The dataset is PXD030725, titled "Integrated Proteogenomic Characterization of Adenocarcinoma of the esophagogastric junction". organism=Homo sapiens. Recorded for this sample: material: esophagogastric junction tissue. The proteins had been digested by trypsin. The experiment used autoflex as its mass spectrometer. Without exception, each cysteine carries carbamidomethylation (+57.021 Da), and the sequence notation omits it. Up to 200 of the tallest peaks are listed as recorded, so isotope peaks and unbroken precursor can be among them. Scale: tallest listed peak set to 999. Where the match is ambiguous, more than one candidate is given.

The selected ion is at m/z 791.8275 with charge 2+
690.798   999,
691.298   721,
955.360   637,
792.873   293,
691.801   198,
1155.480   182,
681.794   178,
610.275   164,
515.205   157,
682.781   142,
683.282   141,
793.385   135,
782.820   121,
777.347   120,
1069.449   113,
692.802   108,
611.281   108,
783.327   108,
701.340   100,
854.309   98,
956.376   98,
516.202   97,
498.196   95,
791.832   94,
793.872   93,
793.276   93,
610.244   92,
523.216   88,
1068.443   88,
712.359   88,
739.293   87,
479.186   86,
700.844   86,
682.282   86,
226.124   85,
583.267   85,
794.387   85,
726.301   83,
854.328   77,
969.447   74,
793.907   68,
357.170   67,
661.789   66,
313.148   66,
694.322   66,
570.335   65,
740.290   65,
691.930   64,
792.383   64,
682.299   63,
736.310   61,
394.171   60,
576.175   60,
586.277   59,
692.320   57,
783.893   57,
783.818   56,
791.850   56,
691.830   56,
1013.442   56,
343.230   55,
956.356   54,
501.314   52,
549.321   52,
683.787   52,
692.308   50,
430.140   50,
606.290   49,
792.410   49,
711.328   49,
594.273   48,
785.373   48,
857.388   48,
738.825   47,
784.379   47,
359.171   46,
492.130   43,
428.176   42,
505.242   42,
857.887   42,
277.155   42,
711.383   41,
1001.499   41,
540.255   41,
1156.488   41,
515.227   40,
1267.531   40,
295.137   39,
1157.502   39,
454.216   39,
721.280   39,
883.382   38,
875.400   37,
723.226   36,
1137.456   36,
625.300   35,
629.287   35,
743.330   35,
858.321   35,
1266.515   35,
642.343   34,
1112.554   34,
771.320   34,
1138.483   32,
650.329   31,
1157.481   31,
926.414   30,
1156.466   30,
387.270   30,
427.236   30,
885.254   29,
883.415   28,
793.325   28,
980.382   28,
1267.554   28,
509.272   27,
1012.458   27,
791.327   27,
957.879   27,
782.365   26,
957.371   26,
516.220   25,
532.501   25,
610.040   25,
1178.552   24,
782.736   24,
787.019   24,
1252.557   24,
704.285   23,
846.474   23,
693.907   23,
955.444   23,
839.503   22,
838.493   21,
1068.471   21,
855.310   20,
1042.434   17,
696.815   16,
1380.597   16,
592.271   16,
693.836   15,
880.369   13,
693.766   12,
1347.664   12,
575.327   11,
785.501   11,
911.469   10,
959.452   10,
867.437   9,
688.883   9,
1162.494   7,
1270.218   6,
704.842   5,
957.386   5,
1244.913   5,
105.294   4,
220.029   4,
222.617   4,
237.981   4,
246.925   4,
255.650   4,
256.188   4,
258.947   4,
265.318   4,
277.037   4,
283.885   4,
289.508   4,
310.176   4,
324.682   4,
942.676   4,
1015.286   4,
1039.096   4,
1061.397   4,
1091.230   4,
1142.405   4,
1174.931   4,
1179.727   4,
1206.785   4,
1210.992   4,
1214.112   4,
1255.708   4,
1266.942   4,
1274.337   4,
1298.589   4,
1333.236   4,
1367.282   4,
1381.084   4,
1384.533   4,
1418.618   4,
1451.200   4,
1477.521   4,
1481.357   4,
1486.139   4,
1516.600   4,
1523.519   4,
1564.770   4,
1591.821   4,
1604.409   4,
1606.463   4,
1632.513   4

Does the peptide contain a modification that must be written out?
No, nothing to report.

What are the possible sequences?
  DSPQSLTDESCSEK | 99%

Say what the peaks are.
ion	m/z
internal-SPQ-18	295.137
internal-SPQ	313.148
b4	428.176
b5	515.205
y4	523.216
y5	610.244
b6-18	610.275
b6-18 iso1	611.281
y12-18^2+	681.794
y12-17^2+	682.282
y12-18^2+ iso1	682.299
y12-17^2+ iso1	682.781
y12-17^2+ iso2	683.282
y12-17^2+ iso3	683.787
y12^2+	690.798
y12^2+ iso1	691.298
y12^2+ iso2	691.801
y12^2+ iso3	692.308
b7-18	711.328
y6-18	721.280
y6	739.293
y6 iso1	740.290
precursor-18^2+	782.820
precursor-18^2+ iso1	783.327
precursor^2+	791.832
y7	854.328
y8	955.360
y8 iso1	956.356
b9-17	956.376
b9-17 iso1	957.371
b9-17 iso1	957.386
b10-18	1042.434
y9	1068.443
y9 iso1	1069.449
y10-18	1137.456
y10	1155.480
y10 iso1	1156.488
y11-17	1266.515
y12	1380.597

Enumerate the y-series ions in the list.
y4, y5, y6, y7, y8, y9, y10 and y12.